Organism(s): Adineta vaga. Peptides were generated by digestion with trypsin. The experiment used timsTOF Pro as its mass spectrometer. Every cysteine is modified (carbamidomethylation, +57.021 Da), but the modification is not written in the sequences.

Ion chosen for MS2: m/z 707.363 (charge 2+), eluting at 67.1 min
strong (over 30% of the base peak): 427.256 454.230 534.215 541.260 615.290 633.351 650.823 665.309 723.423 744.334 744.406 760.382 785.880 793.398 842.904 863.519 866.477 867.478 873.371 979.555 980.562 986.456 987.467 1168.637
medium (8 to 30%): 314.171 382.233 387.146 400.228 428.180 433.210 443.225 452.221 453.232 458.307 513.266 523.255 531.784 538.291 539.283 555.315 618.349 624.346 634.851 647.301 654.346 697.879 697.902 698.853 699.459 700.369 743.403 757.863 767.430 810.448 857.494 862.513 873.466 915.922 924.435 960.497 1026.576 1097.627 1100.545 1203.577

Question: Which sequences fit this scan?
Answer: IPENSIILFHAC - firm, 99%

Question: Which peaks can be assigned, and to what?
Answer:
| m/z | ion |
|---|---|
| 387.15 | y3 |
| 428.18 | int. PENS |
| 454.23 | b4 |
| 513.27 | a5 |
| 523.26 | b5-H2O |
| 534.22 | y4 |
| 541.26 | b5 |
| 618.35 | b11++ |
| 647.30 | y5 |
| 650.82 | y11++ |
| 654.35 | b6 |
| 698.85 | prec-NH3++ |
| 760.38 | y6 |
| 767.43 | b7 |
| 862.51 | b8-H2O |
| 873.47 | y7 |
| 960.50 | y8 |
| 1203.58 | y10 |

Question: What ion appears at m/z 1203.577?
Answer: At m/z 1203.577 the ion is y10, which denotes the last 10 residues (ENSIILFHAC), charge 1+.

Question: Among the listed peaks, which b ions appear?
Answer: b4, b5, b6, b7 and b11.